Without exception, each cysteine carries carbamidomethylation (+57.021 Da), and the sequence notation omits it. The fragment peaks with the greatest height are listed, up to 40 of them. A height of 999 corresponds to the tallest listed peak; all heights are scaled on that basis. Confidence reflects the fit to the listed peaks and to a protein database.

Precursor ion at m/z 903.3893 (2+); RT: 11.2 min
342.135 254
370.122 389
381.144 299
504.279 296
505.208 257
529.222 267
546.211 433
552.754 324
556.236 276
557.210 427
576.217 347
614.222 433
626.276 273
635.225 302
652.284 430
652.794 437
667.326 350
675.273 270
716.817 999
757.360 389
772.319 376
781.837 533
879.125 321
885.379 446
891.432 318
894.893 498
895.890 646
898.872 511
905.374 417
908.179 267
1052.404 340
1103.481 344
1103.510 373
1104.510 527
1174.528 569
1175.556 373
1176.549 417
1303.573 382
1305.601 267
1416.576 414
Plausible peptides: {"SSAQEEAPDHSYESLR": "probable"}
Formula: C74H112N22O31
Calculated monoisotopic mass: 1804.7864 Da
Matched intensity: 22%
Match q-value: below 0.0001
Neutral mass: 1804.764 Da
Peptide ends: one end was not made by the enzyme
Peak assignments: 504.279 y4, 716.817 y12(2+), 891.432 y7, 894.893 precursor-17(2+), 1103.510 y9, 1174.528 y10, 1303.573 y11

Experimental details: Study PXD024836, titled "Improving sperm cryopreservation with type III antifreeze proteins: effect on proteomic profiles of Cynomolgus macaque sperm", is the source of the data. The sample: organism: Macaca fascicularis; material: sperm. The protein sample was treated with trypsin for digestion. The instrument in this experiment was timsTOF Pro.